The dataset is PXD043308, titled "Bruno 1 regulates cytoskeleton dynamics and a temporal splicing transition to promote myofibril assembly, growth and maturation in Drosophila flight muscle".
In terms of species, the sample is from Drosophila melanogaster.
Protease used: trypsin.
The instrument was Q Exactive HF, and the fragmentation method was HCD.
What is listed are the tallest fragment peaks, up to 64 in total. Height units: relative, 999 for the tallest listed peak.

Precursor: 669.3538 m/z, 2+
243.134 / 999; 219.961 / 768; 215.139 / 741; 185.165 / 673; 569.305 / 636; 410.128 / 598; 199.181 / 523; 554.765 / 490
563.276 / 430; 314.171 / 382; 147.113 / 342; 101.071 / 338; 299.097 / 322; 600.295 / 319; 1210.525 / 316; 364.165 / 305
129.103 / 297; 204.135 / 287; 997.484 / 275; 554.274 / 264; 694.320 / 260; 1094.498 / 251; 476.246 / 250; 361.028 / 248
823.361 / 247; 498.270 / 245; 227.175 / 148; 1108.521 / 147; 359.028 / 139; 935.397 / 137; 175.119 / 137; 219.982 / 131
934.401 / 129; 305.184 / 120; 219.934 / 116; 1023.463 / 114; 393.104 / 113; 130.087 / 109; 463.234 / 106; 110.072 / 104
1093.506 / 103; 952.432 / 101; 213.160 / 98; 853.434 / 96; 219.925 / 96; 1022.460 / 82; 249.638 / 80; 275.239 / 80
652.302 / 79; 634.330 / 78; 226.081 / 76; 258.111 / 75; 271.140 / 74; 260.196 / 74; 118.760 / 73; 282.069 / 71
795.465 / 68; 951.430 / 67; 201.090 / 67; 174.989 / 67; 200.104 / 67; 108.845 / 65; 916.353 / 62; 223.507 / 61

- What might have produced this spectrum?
  LVQGSGPVHVC(cam)GK
Confidence: firm
Competing matches: nothing close

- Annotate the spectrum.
  147.113 [y1] | 204.135 [y2] | 364.165 [y3] | 463.234 [y4] | 600.295 [y5] | 853.434 [y8] | 997.484 [y10] | 563.276 [y11^2] | 213.160 [b2] | 129.103 [y1-18] | 130.087 [y1-17] | 1108.521 [y11-17] | 554.274 [y11-18^2] | 554.765 [y11-17^2] | 185.165 [a2] | 101.071 [immonium Q] | 110.072 [immonium H]

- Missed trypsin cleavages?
  No.